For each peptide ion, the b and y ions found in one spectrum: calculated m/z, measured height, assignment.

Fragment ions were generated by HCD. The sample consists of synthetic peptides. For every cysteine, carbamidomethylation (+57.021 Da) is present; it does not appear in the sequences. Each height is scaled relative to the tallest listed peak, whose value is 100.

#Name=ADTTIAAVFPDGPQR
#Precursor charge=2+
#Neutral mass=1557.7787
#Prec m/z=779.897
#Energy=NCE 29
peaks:
'175.119','3' <y1>
'187.071','4' <b2>
'288.119','7' <b3>
'389.167','13' <b4>
'400.230','2' <y3>
'457.252','71' <y4>
'502.251','13' <b5>
'529.275','1' <y10^2>
'572.279','4' <y5>
'573.288','11' <b6>
'644.325','12' <b7>
'669.331','68' <y6>
'743.393','6' <b8>
'816.400','89' <y7>
'890.462','1' <b9>
'915.468','49' <y8>
'986.505','60' <y9>
'987.515','15' <b10>
'1057.542','100' <y10>
'1170.627','13' <y11>
'1271.674','2' <y12>
//

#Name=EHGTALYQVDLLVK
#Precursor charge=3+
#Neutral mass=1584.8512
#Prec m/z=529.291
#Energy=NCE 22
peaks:
'147.113','7' <y1>
'246.181','6' <y2>
'267.109','2' <b2>
'305.153','4' <b6^2>
'343.726','8' <y6^2>
'359.265','5' <y3>
'386.685','25' <b7^2>
'407.755','14' <y7^2>
'450.714','21' <b8^2>
'472.349','6' <y4>
'489.287','24' <y8^2>
'496.215','16' <b5>
'500.248','6' <b9^2>
'557.762','4' <b10^2>
'587.376','41' <y5>
'609.299','100' <b6>
'614.304','4' <b11^2>
'670.846','4' <b12^2>
'686.445','78' <y6>
'772.362','29' <b7>
'814.503','48' <y7>
'900.421','14' <b8>
'977.567','9' <y8>
'1114.516','1' <b10>
//

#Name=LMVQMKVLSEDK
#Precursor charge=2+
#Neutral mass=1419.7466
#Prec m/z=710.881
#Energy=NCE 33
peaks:
'147.113','43' <y1>
'245.132','100' <b2>
'262.140','49' <y2>
'344.200','12' <b3>
'391.182','8' <y3>
'472.259','12' <b4>
'475.255','4' <y8^2>
'478.214','37' <y4>
'539.284','9' <y9^2>
'580.314','4' <b10^2>
'588.818','53' <y10^2>
'591.298','37' <y5>
'603.299','8' <b5>
'637.828','4' <b11^2>
'654.339','33' <y11^2>
'690.367','44' <y6>
'731.394','3' <b6>
'818.462','44' <y7>
'830.463','15' <b7>
'943.547','4' <b8>
'949.502','67' <y8>
'1077.561','43' <y9>
'1159.621','8' <b10>
'1176.629','45' <y10>
//

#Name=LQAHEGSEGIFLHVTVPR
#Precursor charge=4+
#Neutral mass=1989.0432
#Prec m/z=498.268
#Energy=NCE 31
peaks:
'175.119','9' <y1>
'225.627','2' <b4^2>
'242.150','18' <b2>
'272.172','24' <y2>
'290.148','3' <b5^2>
'313.187','2' <b3>
'318.659','2' <b6^2>
'354.711','80' <y6^2>
'362.175','2' <b7^2>
'371.240','14' <y3>
'411.253','20' <y7^2>
'426.696','1' <b8^2>
'450.246','6' <b4>
'455.207','3' <b9^2>
'472.288','99' <y4>
'473.905','1' <b13^3>
'484.787','42' <y8^2>
'511.749','1' <b10^2>
'541.329','8' <y9^2>
'559.962','57' <y15^3>
'569.840','47' <y10^2>
'571.356','100' <y5>
'579.289','2' <b5>
'583.641','45' <y16^3>
'585.283','3' <b11^2>
'626.327','19' <y17^3>
'634.362','12' <y11^2>
'636.310','6' <b6>
'677.878','10' <y12^2>
'706.388','33' <y13^2>
'708.415','81' <y6>
'723.342','7' <b7>
'770.910','32' <y14^2>
'821.499','23' <y7>
'839.439','10' <y15^2>
'852.385','1' <b8>
'909.406','16' <b9>
'968.568','22' <y8>
'1022.490','6' <b10>
'1081.652','1' <y9>
'1138.673','2' <y10>
'1169.559','6' <b11>
//

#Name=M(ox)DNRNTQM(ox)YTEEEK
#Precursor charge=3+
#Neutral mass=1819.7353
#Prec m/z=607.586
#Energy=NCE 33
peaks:
'147.113','34' <y1>
'263.070','17' <b2>
'276.155','51' <y2>
'324.132','6' <b5^2>
'374.656','42' <b6^2>
'405.198','20' <y3>
'438.685','32' <b7^2>
'512.203','16' <b8^2>
'533.214','7' <b4>
'534.241','35' <y4>
'635.288','88' <y5>
'647.257','28' <b5>
'748.304','38' <b6>
'779.844','26' <y12^2>
'798.352','100' <y6>
'837.357','20' <y13^2>
'876.363','32' <b7>
'945.387','75' <y7>
'1023.398','8' <b8>
'1073.446','8' <y8>
//

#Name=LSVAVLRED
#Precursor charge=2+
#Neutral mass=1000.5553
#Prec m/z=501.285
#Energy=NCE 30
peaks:
'134.045','23' <y1>
'201.123','29' <b2>
'300.192','7' <b3>
'316.174','2' <y5^2>
'371.229','10' <b4>
'401.227','4' <y7^2>
'419.188','11' <y3>
'470.297','2' <b5>
'532.273','41' <y4>
'631.341','55' <y5>
'702.378','100' <y6>
'739.482','2' <b7>
'801.446','49' <y7>
'888.479','45' <y8>
//

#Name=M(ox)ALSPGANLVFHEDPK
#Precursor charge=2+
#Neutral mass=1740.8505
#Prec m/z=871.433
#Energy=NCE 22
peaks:
'219.080','2' <b2>
'244.166','11' <y2>
'332.164','2' <b3>
'419.196','4' <b4>
'662.338','2' <y12^2>
'705.854','2' <y13^2>
'871.431','100' <y7>
'1323.669','6' <y12>
'1410.701','3' <y13>
'1498.699','7' <b14>
//

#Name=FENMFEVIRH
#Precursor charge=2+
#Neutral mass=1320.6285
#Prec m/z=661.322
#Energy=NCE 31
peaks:
'156.077','55' <y1>
'277.118','44' <b2>
'312.178','28' <y2>
'391.161','36' <b3>
'400.724','4' <y6^2>
'425.262','26' <y3>
'466.245','8' <y7^2>
'522.202','4' <b4>
'523.266','14' <y8^2>
'524.330','34' <y4>
'587.787','5' <y9^2>
'653.373','60' <y5>
'800.441','100' <y6>
'931.482','50' <y7>
'1045.525','34' <y8>
'1166.566','11' <b9>
'1174.567','5' <y9>
//

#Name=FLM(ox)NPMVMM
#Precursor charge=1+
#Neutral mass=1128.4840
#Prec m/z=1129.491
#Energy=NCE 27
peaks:
'261.160','10' <b2>
'281.099','17' <y2>
'408.195','25' <b3>
'522.238','52' <b4>
'608.260','100' <y5>
'619.291','19' <b5>
'722.303','17' <y6>
'750.331','48' <b6>
'849.400','96' <b7>
'980.440','41' <b8>
//

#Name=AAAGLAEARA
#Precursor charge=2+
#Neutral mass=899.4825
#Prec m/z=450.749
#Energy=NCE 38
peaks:
'143.081','100' <b2>
'214.119','11' <b3>
'246.156','15' <y2>
'259.140','1' <y5^2>
'271.140','15' <b4>
'315.682','2' <y6^2>
'317.193','66' <y3>
'384.224','2' <b5>
'446.236','47' <y4>
'517.273','89' <y5>
'630.357','17' <y6>
'687.378','61' <y7>
'758.416','39' <y8>
'829.453','3' <y9>
//

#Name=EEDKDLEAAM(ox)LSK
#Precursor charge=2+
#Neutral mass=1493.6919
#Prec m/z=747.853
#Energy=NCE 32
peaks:
'147.113','44' <y1>
'234.145','100' <y2>
'259.092','14' <b2>
'347.229','46' <y3>
'374.119','6' <b3>
'465.706','6' <b8^2>
'494.264','27' <y4>
'501.225','9' <b9^2>
'502.214','8' <b4>
'561.297','38' <y10^2>
'565.301','34' <y5>
'574.742','11' <b10^2>
'617.241','37' <b5>
'618.811','50' <y11^2>
'636.339','62' <y6>
'683.332','14' <y12^2>
'730.325','34' <b6>
'765.381','66' <y7>
'859.368','16' <b7>
'878.465','64' <y8>
'993.492','96' <y9>
'1001.442','18' <b9>
'1121.587','11' <y10>
'1148.478','12' <b10>
'1236.614','15' <y11>
'1261.562','6' <b11>
//

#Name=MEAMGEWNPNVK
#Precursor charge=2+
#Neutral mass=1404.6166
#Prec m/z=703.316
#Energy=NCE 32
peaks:
'147.113','12' <y1>
'246.181','6' <y2>
'261.090','93' <b2>
'332.127','100' <b3>
'360.224','4' <y3>
'457.277','79' <y4>
'537.755','2' <y9^2>
'571.320','22' <y5>
'649.232','2' <b6>
'757.399','33' <y6>
'886.442','12' <y7>
'943.463','73' <y8>
'1074.504','31' <y9>
'1145.541','44' <y10>
'1274.583','6' <y11>
//